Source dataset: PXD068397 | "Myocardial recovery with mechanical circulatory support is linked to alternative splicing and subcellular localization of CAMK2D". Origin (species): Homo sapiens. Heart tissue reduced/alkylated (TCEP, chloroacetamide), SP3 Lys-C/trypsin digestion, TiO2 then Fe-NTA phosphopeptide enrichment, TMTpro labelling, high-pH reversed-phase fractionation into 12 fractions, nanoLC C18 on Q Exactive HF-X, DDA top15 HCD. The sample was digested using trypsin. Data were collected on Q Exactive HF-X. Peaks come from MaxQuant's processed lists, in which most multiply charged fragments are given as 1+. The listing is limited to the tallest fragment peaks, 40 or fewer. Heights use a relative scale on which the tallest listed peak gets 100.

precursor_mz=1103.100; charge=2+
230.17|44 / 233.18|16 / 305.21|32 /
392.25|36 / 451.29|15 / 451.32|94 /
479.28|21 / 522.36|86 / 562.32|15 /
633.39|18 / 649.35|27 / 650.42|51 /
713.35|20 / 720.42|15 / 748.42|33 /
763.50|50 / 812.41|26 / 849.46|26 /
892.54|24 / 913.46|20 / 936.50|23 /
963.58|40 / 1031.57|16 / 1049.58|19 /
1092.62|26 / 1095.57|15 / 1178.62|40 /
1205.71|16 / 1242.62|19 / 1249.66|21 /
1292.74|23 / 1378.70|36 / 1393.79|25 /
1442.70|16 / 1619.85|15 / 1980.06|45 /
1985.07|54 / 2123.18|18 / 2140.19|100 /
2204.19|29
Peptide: [TMTpro]-SSM[Oxidation]SVTSLEAELQAK[TMTpro] - 0.99
Bonds covered: 13 of 14; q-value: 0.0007; Protein: Sideroflexin-1 (SFXN1, Q9H9B4); Species: Homo sapiens; Measured neutral mass: 2204.185 Da; Order not fixed by the main ion series: M3-S4
Ions assigned:
mz,ion
451.32,y1 +K[TMTpro]
522.36,y2 +A
650.42,y3 +Q
763.50,y4 +L
892.54,y5 +E
963.58,y6 +A
1092.62,y7 +E
1205.71,y8 +L
1292.74,y9 +S
1393.79,y10 +T
392.25,b1 +[TMTpro]-S
479.28,b2 +S
713.35,b4 +M[Oxidation]S
812.41,b5 +V
913.46,b6 +T
1242.62,b9 +SLE
1442.70,b11 +AE
633.39,y3-NH3
562.32,b3-CH4SO
649.35,b4-CH4SO
748.42,b5-CH4SO
849.46,b6-CH4SO
936.50,b7-CH4SO
1049.58,b8-CH4SO
1095.57,b8-H2O
1178.62,b9-CH4SO
1249.66,b10-CH4SO
1378.70,b11-CH4SO
1619.85,b13-CH4SO
451.29,a2
305.21,tag ion